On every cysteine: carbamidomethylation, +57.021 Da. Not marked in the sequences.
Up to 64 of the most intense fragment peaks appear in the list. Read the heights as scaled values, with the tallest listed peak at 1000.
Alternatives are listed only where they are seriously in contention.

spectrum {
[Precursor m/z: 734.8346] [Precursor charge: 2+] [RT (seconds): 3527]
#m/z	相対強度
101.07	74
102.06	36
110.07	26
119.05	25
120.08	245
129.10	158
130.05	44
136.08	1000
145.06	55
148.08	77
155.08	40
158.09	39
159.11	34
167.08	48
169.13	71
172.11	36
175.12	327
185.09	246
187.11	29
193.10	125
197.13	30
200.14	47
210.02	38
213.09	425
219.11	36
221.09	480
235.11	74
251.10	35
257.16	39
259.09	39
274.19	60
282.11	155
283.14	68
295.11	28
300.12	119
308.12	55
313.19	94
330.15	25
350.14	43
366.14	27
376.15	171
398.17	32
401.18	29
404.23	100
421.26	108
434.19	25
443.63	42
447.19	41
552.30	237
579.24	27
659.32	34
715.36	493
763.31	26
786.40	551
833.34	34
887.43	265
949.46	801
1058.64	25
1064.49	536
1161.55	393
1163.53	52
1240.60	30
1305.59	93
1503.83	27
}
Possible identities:
* YGSPDYAYMFVR (near certain)
PTMs: none
Monoisotopic mass: 1467.6493 Da
Matched intensity: 81%
Bonds covered: 11 of 11
Neutral mass: 1467.655 Da
Annotation: 120.08 immonium F, 136.08 immonium Y, 145.06 GS internal, 158.09 y1-NH3, 167.08 SP-H2O internal, 175.12 y1, 185.09 SP internal, 193.10 a2, 213.09 PD internal, 221.09 b2, 235.11 YA internal, 257.16 y2-NH3, 274.19 y2, 282.11 SPD-H2O internal, 295.11 YM internal, 300.12 SPD internal, 308.12 b3, 350.14 DYA internal, 376.15 PDY internal, 398.17 YAY internal, 404.23 y3-NH3, 421.26 y3, 447.19 PDYA internal, 552.30 y4, 715.36 y5, 786.40 y6, 949.46 y7, 1064.49 y8, 1161.55 y9, 1305.59 y11

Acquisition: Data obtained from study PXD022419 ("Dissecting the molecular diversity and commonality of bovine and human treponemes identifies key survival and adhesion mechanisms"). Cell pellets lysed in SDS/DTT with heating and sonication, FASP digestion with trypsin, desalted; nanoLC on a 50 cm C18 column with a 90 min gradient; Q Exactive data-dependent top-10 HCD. The digest was prepared with trypsin. Which instrument? Q Exactive.